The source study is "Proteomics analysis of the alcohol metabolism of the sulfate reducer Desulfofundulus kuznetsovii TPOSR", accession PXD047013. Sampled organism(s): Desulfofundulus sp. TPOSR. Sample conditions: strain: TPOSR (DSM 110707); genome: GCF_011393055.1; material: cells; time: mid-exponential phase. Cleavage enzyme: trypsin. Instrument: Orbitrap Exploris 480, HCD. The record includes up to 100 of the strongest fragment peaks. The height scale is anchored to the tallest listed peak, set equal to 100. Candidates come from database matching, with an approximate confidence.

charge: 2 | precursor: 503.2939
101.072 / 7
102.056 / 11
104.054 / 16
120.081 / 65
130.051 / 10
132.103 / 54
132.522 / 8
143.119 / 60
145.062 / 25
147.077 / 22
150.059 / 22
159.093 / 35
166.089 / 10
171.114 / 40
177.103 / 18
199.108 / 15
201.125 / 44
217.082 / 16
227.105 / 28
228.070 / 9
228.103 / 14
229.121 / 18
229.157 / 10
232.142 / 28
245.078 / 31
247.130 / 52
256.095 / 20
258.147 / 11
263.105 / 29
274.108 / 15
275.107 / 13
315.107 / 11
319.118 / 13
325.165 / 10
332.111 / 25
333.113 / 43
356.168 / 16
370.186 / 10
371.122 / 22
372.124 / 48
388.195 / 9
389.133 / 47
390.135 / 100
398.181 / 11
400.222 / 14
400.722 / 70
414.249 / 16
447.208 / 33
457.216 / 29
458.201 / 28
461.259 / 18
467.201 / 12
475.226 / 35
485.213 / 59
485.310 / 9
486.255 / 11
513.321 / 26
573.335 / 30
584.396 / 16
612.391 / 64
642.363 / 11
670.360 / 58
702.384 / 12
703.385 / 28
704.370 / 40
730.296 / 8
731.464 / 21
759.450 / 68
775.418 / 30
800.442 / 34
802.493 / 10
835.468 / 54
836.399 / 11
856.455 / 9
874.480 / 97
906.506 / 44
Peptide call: VASRVVFDL
ID confidence: secure, 99%
Modifications: none; Explained intensity: 33%; Bond coverage: 8 of 8
Peaks accounted for:
- Imm-F, 120.081
- y1, 132.103
- a2, 143.119
- b2, 171.114
- y2-H2O, 229.121
- y2, 247.130
- b3, 258.147
- b4, 414.249
- b5, 513.321
- b6, 612.391
- a7, 731.464
- b7, 759.450
- y7, 835.468
- b8-H2O, 856.455
- b8, 874.480
- y8, 906.506